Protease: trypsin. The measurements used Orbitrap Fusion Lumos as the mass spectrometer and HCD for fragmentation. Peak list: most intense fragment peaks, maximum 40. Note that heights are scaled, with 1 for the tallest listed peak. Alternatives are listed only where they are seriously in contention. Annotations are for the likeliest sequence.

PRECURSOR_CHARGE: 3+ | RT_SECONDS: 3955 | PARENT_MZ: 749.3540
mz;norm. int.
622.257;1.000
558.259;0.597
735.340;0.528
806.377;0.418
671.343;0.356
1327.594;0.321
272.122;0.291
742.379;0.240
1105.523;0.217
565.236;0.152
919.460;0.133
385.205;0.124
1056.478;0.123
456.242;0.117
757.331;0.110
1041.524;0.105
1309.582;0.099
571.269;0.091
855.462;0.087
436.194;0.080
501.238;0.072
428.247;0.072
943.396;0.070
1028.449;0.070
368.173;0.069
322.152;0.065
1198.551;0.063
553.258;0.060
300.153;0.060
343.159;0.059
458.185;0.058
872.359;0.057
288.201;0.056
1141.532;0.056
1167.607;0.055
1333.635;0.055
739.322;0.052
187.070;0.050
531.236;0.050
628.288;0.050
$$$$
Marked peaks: 187.070 [internal-AD], 272.122 [b(3)], 300.153 [internal-LAD], 322.152 [y(2)], 343.159 [internal-GPST], 368.173 [y(6)²⁺], 385.205 [b(4)], 428.247 [a(5)], 436.194 [y(3)], 456.242 [b(5)], 501.238 [y(4)-CH4SO], 558.259 [y(5)-CH4SO], 565.236 [y(4)], 571.269 [b(6)], 622.257 [y(5)], 628.288 [b(7)], 671.343 [y(6)-CH4SO], 735.340 [y(6)], 742.379 [y(7)-CH4SO], 806.377 [y(7)], 855.462 [y(8)-CH4SO], 919.460 [y(8)], 1028.449 [b(11)], 1041.524 [y(10)-CH4SO], 1105.523 [y(10)], 1141.532 [b(12)], 1198.551 [b(13)], 1309.582 [b(14)-H2O], 1327.594 [b(14)], 1333.635 [y(12)]
Best candidate: GDVLADGPSTDLGELALGQ(deam)NM(ox)R, probability 90% or GDVLADGPSTDLGELALGQN(deam)M(ox)R, probability 5%
The site of the modification is ambiguous.
Molecular formula: C92H152N26O37S; Monoisotopic mass: 2245.0532 Da; Mass error: -5.8 ppm; Explained intensity: 89%; Bond coverage: 16 of 21; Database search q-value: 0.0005; Observed mass: 2245.040 Da; Residues the ladder does not order: G1-V3, P8-T10, M21-R22